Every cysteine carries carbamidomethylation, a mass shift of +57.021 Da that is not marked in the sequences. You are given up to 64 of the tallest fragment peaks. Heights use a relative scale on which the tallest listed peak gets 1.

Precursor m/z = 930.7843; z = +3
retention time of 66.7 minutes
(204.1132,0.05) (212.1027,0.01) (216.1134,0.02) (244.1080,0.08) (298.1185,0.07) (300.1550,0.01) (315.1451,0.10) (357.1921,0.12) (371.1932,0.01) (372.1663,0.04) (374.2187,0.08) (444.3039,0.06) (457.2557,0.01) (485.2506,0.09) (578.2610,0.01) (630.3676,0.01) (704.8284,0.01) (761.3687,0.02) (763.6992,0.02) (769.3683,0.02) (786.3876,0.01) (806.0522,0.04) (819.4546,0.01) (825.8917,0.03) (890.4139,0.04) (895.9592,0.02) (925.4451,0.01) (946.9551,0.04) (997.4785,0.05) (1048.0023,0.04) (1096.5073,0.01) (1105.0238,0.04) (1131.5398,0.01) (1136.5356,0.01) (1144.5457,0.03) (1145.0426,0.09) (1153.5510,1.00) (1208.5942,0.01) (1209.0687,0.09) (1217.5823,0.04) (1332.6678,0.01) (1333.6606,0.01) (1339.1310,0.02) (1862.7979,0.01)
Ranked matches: {"LGWQPNTTLEELCQMMVEADLRR": "99%"}
Modified residues: only the fixed ones; Chemical formula: C118H192N34O38S3; Monoisotopic mass: 2789.3299 Da; Precursor error: +0.4 ppm; Matched intensity: 83%; Source protein: GDP-mannose 4,6-dehydratase (gmd, Q0K7P5); Organism: Cupriavidus necator; Precursor neutral mass: 2789.331 Da
Fragment matches:
(204.1132,0.05)[?] (212.1027,0.01)[internal-PN] (216.1134,0.02)[internal-GW-CO] (244.1080,0.08)[internal-GW] (298.1185,0.07)[?] (300.1550,0.01)[internal-VEA] (315.1451,0.10)[internal-WQ] (357.1921,0.12)[b3] (371.1932,0.01)[?] (372.1663,0.04)[internal-GWQ] (374.2187,0.08)[?] (444.3039,0.06)[y3] (457.2557,0.01)[a4] (485.2506,0.09)[b4] (578.2610,0.01)[?] (630.3676,0.01)[y5] (704.8284,0.01)[y11^2+] (761.3687,0.02)[y12^2+] (763.6992,0.02)[?] (769.3683,0.02)[?] (786.3876,0.01)[?] (806.0522,0.04)[?] (819.4546,0.01)[?] (825.8917,0.03)[y13^2+] (890.4139,0.04)[y14^2+] (895.9592,0.02)[?] (925.4451,0.01)[?] (946.9551,0.04)[y15^2+] (997.4785,0.05)[y16^2+] (1048.0023,0.04)[y17^2+] (1096.5073,0.01)[y18-NH3^2+] (1105.0238,0.04)[y18^2+] (1131.5398,0.01)[?] (1136.5356,0.01)[?] (1144.5457,0.03)[y19-H2O^2+] (1145.0426,0.09)[y19-NH3^2+] (1153.5510,1.00)[y19^2+] (1208.5942,0.01)[?] (1209.0687,0.09)[y20-NH3^2+] (1217.5823,0.04)[y20^2+] (1332.6678,0.01)[?] (1333.6606,0.01)[?] (1339.1310,0.02)[y22^2+] (1862.7979,0.01)[?]

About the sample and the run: Sampled organism(s): Cupriavidus necator H16. Recorded for this sample: strain: H16 (DSM 428); genome: GCA_000009285.2; material: whole cells; setting: chemostat steady state; medium: minimal medium, ammonium limitation (fructose carbon source); dilution rate: 0.20 per hour. The protease used was trypsin. Acquisition: HCD on Q Exactive HF.